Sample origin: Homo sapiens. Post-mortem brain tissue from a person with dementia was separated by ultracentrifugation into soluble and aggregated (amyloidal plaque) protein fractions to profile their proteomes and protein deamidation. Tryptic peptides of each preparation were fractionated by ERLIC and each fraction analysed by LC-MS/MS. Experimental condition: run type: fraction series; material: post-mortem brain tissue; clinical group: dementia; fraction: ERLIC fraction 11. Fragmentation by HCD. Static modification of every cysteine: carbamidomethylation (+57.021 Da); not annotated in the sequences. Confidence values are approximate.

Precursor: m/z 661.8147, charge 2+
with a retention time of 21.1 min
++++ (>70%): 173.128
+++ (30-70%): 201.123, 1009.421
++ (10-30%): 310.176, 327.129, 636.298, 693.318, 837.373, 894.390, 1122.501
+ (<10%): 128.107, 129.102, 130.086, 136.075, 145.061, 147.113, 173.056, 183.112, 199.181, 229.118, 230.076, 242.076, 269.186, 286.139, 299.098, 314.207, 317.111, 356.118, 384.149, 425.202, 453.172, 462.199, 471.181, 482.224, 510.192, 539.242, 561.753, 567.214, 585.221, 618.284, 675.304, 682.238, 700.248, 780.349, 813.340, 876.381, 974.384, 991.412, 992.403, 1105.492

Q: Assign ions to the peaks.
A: {"147.113": "y1 +K", "310.176": "y2 +Y", "425.202": "y3 +D", "482.224": "y4 +G", "539.242": "y5 +G", "636.298": "y6 +P", "693.318": "y7 +G", "780.349": "y8 +S", "837.373": "y9 +G", "894.390": "y10 +G", "1009.421": "y11 +N(+0.98)", "1122.501": "y12 +L", "561.753": "y12++", "201.123": "b2 +SL", "314.207": "b3 +L", "129.102": "y1-H2O", "130.086": "y1-NH3", "618.284": "y6-H2O", "675.304": "y7-H2O", "876.381": "y10-H2O", "991.412": "y11-H2O", "183.112": "b2-H2O", "173.128": "a2", "145.061": "int GS", "173.056": "int N(+0.98)G", "229.118": "int LN(+0.98)", "230.076": "int N(+0.98)GG", "286.139": "int LN(+0.98)G", "317.111": "int N(+0.98)GGS", "327.129": "int PGGD", "136.075": "imm Y"}

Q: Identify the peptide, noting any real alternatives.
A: SLLN(+0.98)GGSGPGGDYK 99%

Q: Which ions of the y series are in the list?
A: y1, y2, y3, y4, y5, y6, y7, y8, y9, y10, y11 and y12.